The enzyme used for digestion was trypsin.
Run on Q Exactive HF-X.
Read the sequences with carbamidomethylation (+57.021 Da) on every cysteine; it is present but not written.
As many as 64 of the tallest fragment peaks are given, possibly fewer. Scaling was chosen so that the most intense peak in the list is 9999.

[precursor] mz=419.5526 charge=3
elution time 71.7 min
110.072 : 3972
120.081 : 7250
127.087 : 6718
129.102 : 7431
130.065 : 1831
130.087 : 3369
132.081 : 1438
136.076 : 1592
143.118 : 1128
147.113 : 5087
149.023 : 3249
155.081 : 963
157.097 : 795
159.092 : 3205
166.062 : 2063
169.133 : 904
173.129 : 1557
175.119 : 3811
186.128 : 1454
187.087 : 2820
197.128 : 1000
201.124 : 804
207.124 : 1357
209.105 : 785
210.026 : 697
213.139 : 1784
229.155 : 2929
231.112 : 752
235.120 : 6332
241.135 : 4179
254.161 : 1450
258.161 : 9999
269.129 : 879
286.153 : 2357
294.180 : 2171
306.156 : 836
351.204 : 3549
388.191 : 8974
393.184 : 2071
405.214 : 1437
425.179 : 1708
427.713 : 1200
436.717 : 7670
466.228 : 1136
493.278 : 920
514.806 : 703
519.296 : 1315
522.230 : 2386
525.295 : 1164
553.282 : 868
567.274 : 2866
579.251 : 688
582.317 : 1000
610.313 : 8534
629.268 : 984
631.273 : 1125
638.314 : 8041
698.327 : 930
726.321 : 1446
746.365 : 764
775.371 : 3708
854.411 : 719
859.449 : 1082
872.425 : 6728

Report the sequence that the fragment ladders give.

The precursor ion (m/z 419.5526, charge 3+) has a neutral mass of 1255.636 Da.

y series from the C-terminal end, starting value H2O + H+ (19.018):
y1 147.113: +128.095 = K
y2 294.180: +147.067 = F
y3 351.204: +57.024 = G
y4 466.228: +115.024 = D
y5 567.274: +101.046 = T
y6 638.314: +71.040 = A
y7 775.371: +137.057 = H
y8 872.425: +97.054 = P
Step from the final y ion to the whole peptide (MH+): 384.22 = a gap, not read here

Combined: (384.22 Da)PHATDGFK. These steps give only the mass of each gap.

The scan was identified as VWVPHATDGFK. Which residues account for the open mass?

VWV accounts for the 384.22 gap (calc. 384.216).
Whole peptide: calculated 1255.635 Da, measured 1255.636.

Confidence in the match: 0.99
Ions assigned:
ion	m/z
a2	258.161
y7++	388.191
y6	638.314
y8++	436.717
y1-H2O	129.102
imm(F)	120.081
y8	872.425
PH internal	235.120
y1	147.113
imm(H)	110.072
y7	775.371
y3	351.204
y1-NH3	130.087
imm(W)	159.092
y5	567.274
PHATD internal	522.230
b2	286.153
y2	294.180
HATD internal	425.179
PH-CO internal	207.124
y8-H2O++	427.713
y4	466.228
VP internal	197.128
VP-CO internal	169.133
PHA internal	306.156
HA internal	209.105
y8-H2O	854.411
PHATDG internal	579.251